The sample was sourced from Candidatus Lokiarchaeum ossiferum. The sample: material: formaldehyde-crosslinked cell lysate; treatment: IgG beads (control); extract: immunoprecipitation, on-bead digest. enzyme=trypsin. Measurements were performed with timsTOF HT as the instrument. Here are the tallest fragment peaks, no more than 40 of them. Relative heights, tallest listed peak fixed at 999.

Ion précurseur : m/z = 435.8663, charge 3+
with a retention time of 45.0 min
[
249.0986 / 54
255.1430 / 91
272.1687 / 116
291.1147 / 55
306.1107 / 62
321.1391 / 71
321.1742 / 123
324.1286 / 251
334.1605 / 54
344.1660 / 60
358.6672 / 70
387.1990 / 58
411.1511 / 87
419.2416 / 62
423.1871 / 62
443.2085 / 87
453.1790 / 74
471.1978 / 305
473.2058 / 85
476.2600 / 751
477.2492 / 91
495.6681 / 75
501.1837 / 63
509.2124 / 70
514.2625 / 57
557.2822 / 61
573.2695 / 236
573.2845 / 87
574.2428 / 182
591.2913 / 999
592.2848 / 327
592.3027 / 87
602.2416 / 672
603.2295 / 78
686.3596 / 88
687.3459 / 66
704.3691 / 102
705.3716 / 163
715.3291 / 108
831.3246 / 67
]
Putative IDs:
  EHGFMLDGFPR (90%)
Monoisotopic mass: 1304.5972 Da; Intensity explained: 63%; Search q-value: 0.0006; Protein match: Adenylate kinase (adk, A0ABY6HNS1); Protein positions: 80-90; Organism: Candidatus Lokiarchaeum; Observed mass: 1304.577 Da
Identified fragments:
y2: 272.1687
y3: 419.2416
y4: 476.2600
y5: 591.2913
y6: 704.3691
b3: 324.1286
b4: 471.1978
b5: 602.2416
b6: 715.3291
y2-17: 255.1430
y5-18: 573.2845
y6-18: 686.3596
y6-17: 687.3459
b2-18: 249.0986
a5: 574.2428